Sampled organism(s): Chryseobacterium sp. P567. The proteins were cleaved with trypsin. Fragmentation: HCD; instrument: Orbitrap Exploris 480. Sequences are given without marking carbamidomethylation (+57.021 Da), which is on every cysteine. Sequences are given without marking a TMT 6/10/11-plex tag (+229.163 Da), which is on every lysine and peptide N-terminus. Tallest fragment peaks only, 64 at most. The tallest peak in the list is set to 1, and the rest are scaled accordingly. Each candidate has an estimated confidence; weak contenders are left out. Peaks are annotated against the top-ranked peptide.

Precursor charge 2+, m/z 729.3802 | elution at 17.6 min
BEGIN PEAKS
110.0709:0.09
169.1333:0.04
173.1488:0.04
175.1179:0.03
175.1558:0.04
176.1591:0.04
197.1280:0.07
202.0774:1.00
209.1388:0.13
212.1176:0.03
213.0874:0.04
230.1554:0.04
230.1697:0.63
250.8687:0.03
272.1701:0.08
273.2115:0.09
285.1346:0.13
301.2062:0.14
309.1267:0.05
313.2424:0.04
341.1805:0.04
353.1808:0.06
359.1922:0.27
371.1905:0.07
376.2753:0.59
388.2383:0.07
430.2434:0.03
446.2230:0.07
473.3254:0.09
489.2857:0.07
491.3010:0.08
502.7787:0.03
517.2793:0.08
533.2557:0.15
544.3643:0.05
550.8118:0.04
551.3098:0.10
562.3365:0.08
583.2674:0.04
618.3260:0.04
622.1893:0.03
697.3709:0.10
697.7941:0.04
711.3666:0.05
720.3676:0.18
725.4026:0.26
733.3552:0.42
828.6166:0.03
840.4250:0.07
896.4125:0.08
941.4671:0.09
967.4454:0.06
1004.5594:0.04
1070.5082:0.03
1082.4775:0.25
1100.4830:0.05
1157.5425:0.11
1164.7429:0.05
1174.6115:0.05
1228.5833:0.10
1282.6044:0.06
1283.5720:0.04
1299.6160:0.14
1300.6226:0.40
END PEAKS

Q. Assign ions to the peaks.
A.
230.1697  cleaved tag
273.2115  a1
301.2062  b1
376.2753  y1
388.2383  b2
489.2857  a3
491.3010  y2
517.2793  b3
562.3365  y3
618.3260  b4
720.3676  parent-H2O^2
725.4026  y4
733.3552  b5
840.4250  y5
896.4125  b6
941.4671  y6
967.4454  b7
1070.5082  y7
1082.4775  b8
1157.5425  y8

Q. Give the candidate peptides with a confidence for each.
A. ASQ(deam)TDYAN(deam)K (near certain, 99%)

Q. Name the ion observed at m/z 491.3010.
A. Ion: y2. m/z: 491.3010. Corresponds to the last 2 residues (NK), charge 1+.

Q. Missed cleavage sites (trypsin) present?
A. None were missed.